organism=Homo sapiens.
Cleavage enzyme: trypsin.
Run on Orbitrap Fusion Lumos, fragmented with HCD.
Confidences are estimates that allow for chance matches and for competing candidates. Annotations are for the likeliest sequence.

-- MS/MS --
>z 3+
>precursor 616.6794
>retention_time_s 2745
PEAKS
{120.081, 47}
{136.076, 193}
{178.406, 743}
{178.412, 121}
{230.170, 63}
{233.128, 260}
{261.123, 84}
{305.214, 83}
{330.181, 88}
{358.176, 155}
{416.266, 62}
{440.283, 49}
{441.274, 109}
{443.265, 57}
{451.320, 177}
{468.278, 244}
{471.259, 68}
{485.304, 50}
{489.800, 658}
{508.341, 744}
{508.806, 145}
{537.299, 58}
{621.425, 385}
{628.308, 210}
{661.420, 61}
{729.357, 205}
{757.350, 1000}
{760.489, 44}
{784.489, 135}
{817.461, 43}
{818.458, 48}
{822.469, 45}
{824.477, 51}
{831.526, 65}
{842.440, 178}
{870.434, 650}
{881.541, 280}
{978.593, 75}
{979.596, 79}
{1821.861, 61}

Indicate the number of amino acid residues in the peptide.
The peptide has 10 residues.

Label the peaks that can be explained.
m/z 757.350: b3
m/z 508.341: y2
m/z 489.800: y6 2+
m/z 870.434: b4
m/z 621.425: y3
m/z 881.541: y5
m/z 233.128: int. PY-CO
m/z 468.278: b1
m/z 628.308: b2
m/z 729.357: a3
m/z 136.076: immonium Y
m/z 842.440: a4
m/z 451.320: y1
m/z 358.176: int. PPY
m/z 784.489: y4
m/z 441.274: y5 2+
m/z 261.123: int. PY
m/z 305.214: whole tag
m/z 979.596: y6 iso1
m/z 978.593: y6
m/z 471.259: int. LPPY
m/z 440.283: a1

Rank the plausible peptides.
[TMTpro]-YC[Carbamidomethyl]ELPPYLGK[TMTpro]
Match confidence: high, 99%

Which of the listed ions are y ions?
y1, y2, y3, y4, y5 and y6.

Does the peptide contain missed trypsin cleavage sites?
No.

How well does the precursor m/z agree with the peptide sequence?
Calculation gives m/z 616.6789, hence an error of +0.8 ppm.